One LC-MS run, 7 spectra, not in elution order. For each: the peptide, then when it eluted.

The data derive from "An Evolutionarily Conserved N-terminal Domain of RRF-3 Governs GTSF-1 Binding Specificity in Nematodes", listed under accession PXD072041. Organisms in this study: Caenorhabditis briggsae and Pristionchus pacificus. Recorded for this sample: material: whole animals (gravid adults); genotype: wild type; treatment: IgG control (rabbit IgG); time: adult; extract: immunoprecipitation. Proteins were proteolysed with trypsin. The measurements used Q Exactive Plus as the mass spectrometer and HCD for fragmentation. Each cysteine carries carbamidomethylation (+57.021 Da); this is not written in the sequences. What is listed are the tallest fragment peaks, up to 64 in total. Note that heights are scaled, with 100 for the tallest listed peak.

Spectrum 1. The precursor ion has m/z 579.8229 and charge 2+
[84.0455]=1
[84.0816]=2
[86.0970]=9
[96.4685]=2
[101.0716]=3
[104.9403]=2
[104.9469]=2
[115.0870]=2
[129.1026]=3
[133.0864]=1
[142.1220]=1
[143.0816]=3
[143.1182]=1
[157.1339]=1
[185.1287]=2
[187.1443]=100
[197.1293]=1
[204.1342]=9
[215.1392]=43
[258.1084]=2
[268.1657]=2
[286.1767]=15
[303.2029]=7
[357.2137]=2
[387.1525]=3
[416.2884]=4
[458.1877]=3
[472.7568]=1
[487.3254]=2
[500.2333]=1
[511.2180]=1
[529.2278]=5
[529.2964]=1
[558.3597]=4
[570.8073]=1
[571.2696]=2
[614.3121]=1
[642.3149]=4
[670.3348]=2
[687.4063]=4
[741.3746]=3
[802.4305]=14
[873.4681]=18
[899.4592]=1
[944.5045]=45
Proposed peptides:
#1 TLAADEAAIVGK: very strong, 99%
Marked peaks:
ion	m/z
imm E-H2O	84.0455
imm K-NH3	84.0816
imm L/I	86.0970
internal AA-CO	115.0870
y(1)-H2O+	129.1026
internal AA	143.0816
internal LA-CO	157.1339
internal LA	185.1287
a(2)+	187.1443
b(2)-H2O+	197.1293
y(2)+	204.1342
b(2)+	215.1392
internal AAD	258.1084
b(3)-H2O+	268.1657
b(3)+	286.1767
y(3)+	303.2029
b(4)+	357.2137
internal AADE	387.1525
y(4)+	416.2884
y(10)++	472.7568
y(5)+	487.3254
y(11)++	529.2964
y(6)+	558.3597
y(7)+	687.4063
y(8)+	802.4305
y(9)+	873.4681
y(10)+	944.5045
tR = 63.4 min

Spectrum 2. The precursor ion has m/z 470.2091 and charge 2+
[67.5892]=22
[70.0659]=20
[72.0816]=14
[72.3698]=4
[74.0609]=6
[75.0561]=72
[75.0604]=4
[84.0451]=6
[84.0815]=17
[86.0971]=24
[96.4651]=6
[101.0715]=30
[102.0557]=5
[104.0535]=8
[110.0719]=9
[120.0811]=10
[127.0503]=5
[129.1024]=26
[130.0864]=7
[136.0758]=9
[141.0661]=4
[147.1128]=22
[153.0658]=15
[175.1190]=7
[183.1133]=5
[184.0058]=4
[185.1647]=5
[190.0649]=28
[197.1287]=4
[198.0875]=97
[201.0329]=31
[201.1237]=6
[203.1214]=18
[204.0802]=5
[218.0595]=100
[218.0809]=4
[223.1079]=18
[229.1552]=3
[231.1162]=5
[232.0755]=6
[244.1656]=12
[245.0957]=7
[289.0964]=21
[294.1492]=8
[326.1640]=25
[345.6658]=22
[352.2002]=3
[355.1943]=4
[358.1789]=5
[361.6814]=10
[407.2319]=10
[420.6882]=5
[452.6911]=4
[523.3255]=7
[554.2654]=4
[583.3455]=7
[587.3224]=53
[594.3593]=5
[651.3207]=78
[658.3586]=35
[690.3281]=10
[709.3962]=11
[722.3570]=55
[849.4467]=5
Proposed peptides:
#1 GCAPM(ox)IM(ox)K: very strong, 99%
Marked peaks:
ion	m/z
imm P	70.0659
imm K-NH3	84.0815
imm L/I	86.0971
imm M	104.0535
y(1)-H2O+	129.1024
y(1)-NH3+	130.0864
y(1)+	147.1128
a(2)+	190.0649
b(2)+	218.0595
b(3)+	289.0964
y(2)+	294.1492
y(5)++	326.1640
internal PM(ox)I	358.1789
y(6)++	361.6814
y(3)+	407.2319
y(4)+	554.2654
y(5)-CH4SO+	587.3224
y(5)+	651.3207
y(6)-CH4SO+	658.3586
y(6)+	722.3570
tR = 25.5 min

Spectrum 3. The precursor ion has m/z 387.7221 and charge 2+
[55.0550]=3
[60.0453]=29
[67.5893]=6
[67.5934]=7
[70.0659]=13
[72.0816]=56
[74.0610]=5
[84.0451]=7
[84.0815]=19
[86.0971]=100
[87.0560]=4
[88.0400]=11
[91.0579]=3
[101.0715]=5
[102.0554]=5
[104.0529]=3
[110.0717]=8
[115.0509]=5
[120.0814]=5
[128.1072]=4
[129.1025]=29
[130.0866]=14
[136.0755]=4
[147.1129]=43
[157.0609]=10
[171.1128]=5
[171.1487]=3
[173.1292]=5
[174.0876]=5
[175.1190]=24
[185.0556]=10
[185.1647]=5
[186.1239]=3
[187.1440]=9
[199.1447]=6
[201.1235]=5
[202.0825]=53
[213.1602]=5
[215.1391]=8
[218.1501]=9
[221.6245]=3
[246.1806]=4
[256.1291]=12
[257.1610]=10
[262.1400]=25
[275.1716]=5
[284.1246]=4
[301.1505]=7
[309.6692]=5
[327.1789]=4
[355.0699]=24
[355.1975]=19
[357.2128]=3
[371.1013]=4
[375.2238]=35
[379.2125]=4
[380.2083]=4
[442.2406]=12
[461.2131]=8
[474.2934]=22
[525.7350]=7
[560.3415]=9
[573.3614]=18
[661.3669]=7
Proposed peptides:
#1 SNVVIDK: very strong, 99%
Marked peaks:
ion	m/z
a(1)+	60.0453
imm V	72.0816
imm K-NH3	84.0815
imm L/I	86.0971
imm N	87.0560
imm D	88.0400
y(1)-H2O+	129.1025
y(1)-NH3+	130.0866
y(1)+	147.1129
internal VV-CO	171.1487
a(2)+	174.0876
b(2)-NH3+	185.0556
internal VI-CO	185.1647
internal VV	199.1447
b(2)+	202.0825
internal VI	213.1602
y(2)+	262.1400
b(3)-NH3+	284.1246
b(3)+	301.1505
y(3)-H2O+	357.2128
y(3)+	375.2238
p-NH3++	379.2125
y(4)+	474.2934
y(5)+	573.3614
tR = 25.2 min

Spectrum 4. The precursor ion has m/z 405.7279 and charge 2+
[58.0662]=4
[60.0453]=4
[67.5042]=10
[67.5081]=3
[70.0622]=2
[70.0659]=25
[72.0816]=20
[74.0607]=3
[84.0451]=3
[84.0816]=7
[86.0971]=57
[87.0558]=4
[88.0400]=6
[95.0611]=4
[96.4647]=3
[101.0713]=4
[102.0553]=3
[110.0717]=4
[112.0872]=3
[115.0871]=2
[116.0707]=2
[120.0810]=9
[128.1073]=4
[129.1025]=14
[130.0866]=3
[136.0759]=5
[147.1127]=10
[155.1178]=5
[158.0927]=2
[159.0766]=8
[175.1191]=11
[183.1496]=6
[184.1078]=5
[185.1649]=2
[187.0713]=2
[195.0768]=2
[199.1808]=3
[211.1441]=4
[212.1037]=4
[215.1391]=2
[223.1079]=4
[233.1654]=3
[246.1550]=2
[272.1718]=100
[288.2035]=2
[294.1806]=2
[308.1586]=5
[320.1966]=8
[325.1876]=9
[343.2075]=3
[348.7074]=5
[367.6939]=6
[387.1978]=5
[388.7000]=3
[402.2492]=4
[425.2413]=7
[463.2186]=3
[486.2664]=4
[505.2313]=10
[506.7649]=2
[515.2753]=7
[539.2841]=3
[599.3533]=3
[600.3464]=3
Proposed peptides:
#1 NPIVDPR: very strong, 99%
Marked peaks:
ion	m/z
imm P	70.0659
imm V	72.0816
imm L/I	86.0971
a(1)+	87.0558
imm D	88.0400
imm R-NH3	112.0872
y(1)-NH3+	158.0927
y(1)+	175.1191
internal PI-CO	183.1496
a(2)+	184.1078
b(2)-NH3+	195.0768
internal PI	211.1441
b(2)+	212.1037
y(2)+	272.1718
b(3)-NH3+	308.1586
b(3)+	325.1876
y(6)++	348.7074
y(3)+	387.1978
internal PIVD	425.2413
y(4)+	486.2664
b(5)+	539.2841
y(5)+	599.3533
tR = 35.1 min

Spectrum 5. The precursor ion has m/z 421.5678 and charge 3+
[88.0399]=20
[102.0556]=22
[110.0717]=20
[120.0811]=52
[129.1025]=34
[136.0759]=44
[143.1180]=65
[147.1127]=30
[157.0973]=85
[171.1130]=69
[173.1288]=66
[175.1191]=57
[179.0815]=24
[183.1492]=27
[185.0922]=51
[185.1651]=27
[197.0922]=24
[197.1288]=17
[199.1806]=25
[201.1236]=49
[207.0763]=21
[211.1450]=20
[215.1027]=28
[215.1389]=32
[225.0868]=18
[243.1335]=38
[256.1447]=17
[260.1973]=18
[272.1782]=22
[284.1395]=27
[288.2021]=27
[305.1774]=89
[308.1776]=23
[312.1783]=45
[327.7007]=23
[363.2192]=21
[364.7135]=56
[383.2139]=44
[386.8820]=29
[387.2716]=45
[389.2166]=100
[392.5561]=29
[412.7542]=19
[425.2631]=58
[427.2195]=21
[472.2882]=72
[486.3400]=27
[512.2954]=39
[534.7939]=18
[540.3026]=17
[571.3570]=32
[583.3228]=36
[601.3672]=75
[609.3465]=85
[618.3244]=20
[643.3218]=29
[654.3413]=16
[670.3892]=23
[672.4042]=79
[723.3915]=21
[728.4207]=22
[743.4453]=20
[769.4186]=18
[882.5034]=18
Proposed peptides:
#1 SPLELNPSIHR: very strong, 99%
Marked peaks:
ion	m/z
imm E	102.0556
imm H	110.0717
a(2)+	157.0973
y(1)+	175.1191
b(2)+	185.0922
y(5)++	305.1774
y(2)+	312.1783
y(10)+++	392.5561
y(3)+	425.2631
b(4)+	427.2195
y(4)+	512.2954
b(5)+	540.3026
y(5)+	609.3465
b(6)+	654.3413
y(6)+	723.3915
tR = 55.8 min

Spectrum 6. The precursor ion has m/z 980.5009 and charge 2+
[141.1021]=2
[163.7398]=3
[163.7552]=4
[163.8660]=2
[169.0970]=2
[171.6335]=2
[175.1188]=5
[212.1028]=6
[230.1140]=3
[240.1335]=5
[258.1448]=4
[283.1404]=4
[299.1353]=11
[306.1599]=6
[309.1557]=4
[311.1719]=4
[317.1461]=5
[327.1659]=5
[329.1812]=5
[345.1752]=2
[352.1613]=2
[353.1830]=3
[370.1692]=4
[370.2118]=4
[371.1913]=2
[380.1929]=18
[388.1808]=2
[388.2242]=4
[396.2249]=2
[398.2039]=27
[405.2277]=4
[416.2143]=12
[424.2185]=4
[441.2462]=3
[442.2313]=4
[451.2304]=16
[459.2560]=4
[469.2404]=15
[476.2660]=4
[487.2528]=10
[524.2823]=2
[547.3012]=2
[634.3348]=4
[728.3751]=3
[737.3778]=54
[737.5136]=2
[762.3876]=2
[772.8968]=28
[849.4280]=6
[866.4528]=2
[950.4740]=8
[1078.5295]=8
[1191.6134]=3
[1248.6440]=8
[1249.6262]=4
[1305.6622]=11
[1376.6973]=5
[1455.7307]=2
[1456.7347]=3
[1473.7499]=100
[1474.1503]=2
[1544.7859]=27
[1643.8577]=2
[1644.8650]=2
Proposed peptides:
#1 ASASVAPAGGLQTSQSAAVMR: very strong, 99%
Marked peaks:
ion	m/z
internal AP-CO	141.1021
internal AP	169.0970
y(1)+	175.1188
b(3)-H2O+	212.1028
b(3)+	230.1140
internal APA	240.1335
internal ASV	258.1448
internal PAGG	283.1404
b(4)-H2O+	299.1353
y(2)+	306.1599
b(4)+	317.1461
internal ASVA	329.1812
internal SASV	345.1752
internal PAGGL	396.2249
b(5)-H2O+	398.2039
y(3)+	405.2277
b(5)+	416.2143
a(6)+	459.2560
b(6)-H2O+	469.2404
y(4)+	476.2660
b(6)+	487.2528
internal PAGGLQ	524.2823
y(5)+	547.3012
y(6)+	634.3348
y(15)-H2O++	728.3751
y(15)++	737.3778
y(7)+	762.3876
y(16)++	772.8968
y(8)+	849.4280
y(9)+	950.4740
y(10)+	1078.5295
y(11)+	1191.6134
y(12)+	1248.6440
y(13)+	1305.6622
y(14)+	1376.6973
y(15)-H2O+	1455.7307
y(15)-NH3+	1456.7347
y(15)+	1473.7499
y(16)+	1544.7859
y(17)+	1643.8577
y(17)+ iso1	1644.8650
tR = 60.8 min

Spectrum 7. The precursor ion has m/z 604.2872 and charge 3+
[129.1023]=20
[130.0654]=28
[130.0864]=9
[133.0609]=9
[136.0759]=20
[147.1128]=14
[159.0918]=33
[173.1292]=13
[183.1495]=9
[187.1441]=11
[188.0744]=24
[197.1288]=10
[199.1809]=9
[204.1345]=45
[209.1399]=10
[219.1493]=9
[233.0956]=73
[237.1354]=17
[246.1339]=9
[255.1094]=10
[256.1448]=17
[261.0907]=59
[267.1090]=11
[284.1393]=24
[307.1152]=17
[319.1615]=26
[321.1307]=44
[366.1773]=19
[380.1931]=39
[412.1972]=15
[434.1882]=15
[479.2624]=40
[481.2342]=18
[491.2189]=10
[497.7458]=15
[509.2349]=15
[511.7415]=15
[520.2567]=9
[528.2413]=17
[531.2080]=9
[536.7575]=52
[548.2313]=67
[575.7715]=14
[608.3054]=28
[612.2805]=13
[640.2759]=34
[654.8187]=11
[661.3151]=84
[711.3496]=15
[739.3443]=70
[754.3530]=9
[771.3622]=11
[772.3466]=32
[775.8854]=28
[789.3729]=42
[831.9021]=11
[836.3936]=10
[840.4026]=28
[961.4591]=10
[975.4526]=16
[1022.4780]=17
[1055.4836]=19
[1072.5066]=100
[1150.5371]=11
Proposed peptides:
#1 MELEHVPWQINDDGK: very strong, 99%
Marked peaks:
ion	m/z
y(1)-H2O+	129.1023
y(1)-NH3+	130.0864
y(1)+	147.1128
imm W	159.0918
internal VP	197.1288
y(2)+	204.1345
internal HV-CO	209.1399
a(2)+	233.0956
internal HV	237.1354
internal PW-CO	256.1448
b(2)+	261.0907
internal EH	267.1090
internal PW	284.1393
y(3)+	319.1615
internal EHV	366.1773
internal LEH	380.1931
internal PWQ	412.1972
y(4)+	434.1882
internal LEHV	479.2624
internal ELEH	509.2349
b(8)++	511.7415
y(9)-NH3++	528.2413
y(5)-NH3+	531.2080
y(9)++	536.7575
y(5)+	548.2313
b(9)++	575.7715
a(5)+	612.2805
b(5)+	640.2759
y(11)++	654.8187
y(6)+	661.3151
a(6)+	711.3496
b(6)+	739.3443
internal PWQIND	754.3530
y(7)-H2O+	771.3622
y(7)-NH3+	772.3466
y(13)++	775.8854
y(7)+	789.3729
b(7)+	836.3936
y(14)++	840.4026
y(8)+	975.4526
b(8)+	1022.4780
y(9)-NH3+	1055.4836
y(9)+	1072.5066
b(9)+	1150.5371
tR = 78.5 min